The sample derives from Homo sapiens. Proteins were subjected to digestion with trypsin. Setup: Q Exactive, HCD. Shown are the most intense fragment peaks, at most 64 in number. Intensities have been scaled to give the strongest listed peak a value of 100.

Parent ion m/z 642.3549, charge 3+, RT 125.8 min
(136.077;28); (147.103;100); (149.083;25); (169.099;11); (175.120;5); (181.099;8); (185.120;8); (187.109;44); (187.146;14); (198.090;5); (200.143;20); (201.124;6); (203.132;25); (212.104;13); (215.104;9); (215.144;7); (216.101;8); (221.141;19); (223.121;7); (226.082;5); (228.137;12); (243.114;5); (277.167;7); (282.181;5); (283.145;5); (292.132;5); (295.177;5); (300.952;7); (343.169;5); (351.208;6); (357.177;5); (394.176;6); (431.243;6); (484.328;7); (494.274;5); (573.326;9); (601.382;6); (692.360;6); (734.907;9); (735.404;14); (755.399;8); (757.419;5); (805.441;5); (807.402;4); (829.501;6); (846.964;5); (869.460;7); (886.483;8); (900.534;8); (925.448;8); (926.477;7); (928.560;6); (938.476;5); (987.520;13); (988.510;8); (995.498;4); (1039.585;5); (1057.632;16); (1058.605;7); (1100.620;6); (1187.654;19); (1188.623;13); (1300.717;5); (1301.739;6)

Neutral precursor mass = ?
1924.043 Da; that is (m/z − 1.00728) times 3.

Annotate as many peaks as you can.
{"y3+ +HFK": 431.243, "y7+": 886.483, "y8+ +T": 987.520, "y8++": 494.274, "y9+ +I": 1100.620, "y10+ +S": 1187.654, "y11+ +I": 1300.717, "y13++ +PA": 734.907, "b2+ +DV": 215.104, "b3+ +Q": 343.169, "b9+": 938.476, "y7-NH3+": 869.460, "y15-H2O++": 846.964, "b8-H2O+": 807.402, "a2+": 187.109, "internal PAI": 282.181, "y13++ isotope": 735.404}

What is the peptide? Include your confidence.
DVQNPAISITENVLHFK (90%)

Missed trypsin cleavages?
No missed cleavages.

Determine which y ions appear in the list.
y3, y7, y8, y9, y10, y11 and y13.

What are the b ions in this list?
b2, b3 and b9.

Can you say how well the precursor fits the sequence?
The calculated m/z is 642.3424, so the error is +19.4 ppm.